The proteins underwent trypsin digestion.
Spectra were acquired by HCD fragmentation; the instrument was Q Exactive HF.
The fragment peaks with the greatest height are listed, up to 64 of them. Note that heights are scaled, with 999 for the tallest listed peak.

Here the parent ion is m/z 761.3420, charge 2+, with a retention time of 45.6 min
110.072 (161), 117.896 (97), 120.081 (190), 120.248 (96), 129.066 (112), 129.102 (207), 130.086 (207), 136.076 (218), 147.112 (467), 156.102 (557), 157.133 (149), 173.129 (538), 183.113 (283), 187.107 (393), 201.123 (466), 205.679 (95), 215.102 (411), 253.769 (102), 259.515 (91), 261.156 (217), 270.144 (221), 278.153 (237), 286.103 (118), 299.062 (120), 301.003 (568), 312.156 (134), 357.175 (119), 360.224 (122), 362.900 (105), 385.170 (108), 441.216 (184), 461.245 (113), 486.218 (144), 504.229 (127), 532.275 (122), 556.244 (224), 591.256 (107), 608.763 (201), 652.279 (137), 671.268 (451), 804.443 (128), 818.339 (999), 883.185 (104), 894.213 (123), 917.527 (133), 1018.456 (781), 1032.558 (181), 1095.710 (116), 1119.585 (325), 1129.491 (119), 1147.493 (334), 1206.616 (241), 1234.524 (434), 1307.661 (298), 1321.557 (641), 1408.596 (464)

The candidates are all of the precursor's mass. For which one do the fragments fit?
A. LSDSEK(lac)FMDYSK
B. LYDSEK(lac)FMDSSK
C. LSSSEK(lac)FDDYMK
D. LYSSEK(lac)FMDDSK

LSSSEK(lac)FDDYMK, candidate C.

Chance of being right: 90%
Peaks accounted for: Imm-F 120.081, y1-18 129.102, y1-17 130.086, Imm-Y 136.076, y1 147.112, a2 173.129, b2-18 183.113, b2 201.123, b3-18 270.144, y2 278.153, b4-18 357.175, y3 441.216, b5-18 486.218, b5 504.229, y4 556.244, y9-18(2+) 608.763, y10-18(2+) 652.279, y5 671.268, y6 818.339, y7 1018.456, y8-18 1129.491, y8 1147.493, y9 1234.524, y10 1321.557, y11 1408.596